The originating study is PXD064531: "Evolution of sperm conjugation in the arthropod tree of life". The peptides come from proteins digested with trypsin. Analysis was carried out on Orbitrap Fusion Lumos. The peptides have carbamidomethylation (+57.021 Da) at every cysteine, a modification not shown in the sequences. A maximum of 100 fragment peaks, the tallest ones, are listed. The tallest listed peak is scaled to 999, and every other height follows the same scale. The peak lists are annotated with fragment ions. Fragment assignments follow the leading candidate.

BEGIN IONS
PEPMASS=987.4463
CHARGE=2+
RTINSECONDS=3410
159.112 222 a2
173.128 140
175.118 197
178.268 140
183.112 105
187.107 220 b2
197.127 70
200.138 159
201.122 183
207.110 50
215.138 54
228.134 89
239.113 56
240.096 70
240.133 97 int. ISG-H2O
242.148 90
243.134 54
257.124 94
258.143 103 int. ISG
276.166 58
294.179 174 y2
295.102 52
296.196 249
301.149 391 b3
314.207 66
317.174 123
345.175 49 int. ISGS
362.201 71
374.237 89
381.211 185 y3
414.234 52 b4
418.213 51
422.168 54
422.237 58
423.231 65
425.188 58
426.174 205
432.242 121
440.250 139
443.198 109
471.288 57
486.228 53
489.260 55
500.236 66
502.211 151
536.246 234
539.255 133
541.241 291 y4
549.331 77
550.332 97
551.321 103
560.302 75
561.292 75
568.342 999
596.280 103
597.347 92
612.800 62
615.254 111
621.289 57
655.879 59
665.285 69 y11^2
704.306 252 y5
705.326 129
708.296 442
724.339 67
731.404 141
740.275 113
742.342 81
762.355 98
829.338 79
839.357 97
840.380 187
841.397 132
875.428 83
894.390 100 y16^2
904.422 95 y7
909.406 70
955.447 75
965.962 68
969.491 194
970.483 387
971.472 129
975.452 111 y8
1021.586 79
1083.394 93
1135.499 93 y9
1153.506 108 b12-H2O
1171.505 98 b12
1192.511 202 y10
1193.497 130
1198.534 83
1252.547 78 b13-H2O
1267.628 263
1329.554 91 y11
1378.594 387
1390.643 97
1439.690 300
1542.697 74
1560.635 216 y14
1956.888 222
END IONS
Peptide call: SVNISGSHGCATVYCSFK
Confidence: near certain, 99%
Modified residues: only the fixed ones | Elemental formula: C83H128N24O28S2 | Theoretical neutral mass: 1972.8771 Da | Share of listed intensity explained: 25% | Bonds covered: 13 of 17 | Precursor neutral mass: 1972.878 Da
Probable co-eluting peptide: IQAQRPVVEMDGDEMTR, 2+, precursor 987.97. Ions: y1 175.118, b2 242.148, y2 276.166, y4 536.246, b5 597.347, y6 708.296, y12 1378.594, b13 1439.690